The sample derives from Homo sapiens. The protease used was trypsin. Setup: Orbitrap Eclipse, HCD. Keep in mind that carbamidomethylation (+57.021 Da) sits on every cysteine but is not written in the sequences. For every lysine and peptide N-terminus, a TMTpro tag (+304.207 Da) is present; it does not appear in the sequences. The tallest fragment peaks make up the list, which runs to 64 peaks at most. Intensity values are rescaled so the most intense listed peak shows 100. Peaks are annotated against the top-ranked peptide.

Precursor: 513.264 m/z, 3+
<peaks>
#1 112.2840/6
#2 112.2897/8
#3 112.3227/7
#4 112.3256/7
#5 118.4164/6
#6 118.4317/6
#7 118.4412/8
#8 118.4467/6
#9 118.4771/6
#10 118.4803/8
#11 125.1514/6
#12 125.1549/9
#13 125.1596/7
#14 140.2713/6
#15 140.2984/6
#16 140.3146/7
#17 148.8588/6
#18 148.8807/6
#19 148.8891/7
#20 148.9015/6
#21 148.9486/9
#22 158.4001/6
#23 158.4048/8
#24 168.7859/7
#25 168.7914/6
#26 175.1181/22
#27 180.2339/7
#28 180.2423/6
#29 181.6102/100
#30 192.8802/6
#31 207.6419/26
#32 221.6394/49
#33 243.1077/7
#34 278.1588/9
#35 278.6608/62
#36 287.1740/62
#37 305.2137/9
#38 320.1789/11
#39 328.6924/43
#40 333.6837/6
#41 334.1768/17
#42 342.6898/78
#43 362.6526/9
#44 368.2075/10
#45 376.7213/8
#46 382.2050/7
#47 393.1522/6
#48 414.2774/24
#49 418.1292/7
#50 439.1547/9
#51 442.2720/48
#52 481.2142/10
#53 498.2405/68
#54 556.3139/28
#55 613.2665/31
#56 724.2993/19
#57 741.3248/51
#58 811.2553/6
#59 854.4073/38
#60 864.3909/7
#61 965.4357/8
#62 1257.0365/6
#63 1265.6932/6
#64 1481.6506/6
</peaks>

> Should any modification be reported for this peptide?
No modifications to list.

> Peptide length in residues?
10 residues in total.

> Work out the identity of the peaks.
175.1181 y1 +R, 498.2405 y4 +GHE, 613.2665 y5 +D, 741.3248 y6 +Q, 854.4073 y7 +L, 442.2720 b1 +H, 221.6394 b1^2, 556.3139 b2 +N, 278.6608 b2^2, 342.6898 b3^2 +Q, 481.2142 y4-NH3, 724.2993 y6-NH3, 362.6526 y6-NH3^2, 965.4357 y8-NH3, 333.6837 b3-H2O^2, 334.1768 b3-NH3^2, 414.2774 a1, 243.1077 int NQ, 439.1547 int DGHE, 305.2137 tag ion

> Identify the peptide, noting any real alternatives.
HNQLQDGHER
Conf.: 99%

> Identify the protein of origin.
SWI/SNF-related matrix-associated actin-dependent regulator of chromatin subfamily D member 2 (SMARCD2, Q92925), residues 341 to 350.

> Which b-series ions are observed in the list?
b1, b2 and b3.

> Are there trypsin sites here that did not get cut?
It has none.

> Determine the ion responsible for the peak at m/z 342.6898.
The annotation at m/z 342.6898 is b3^2, which stands for the first 3 residues (HNQ), charge 2+.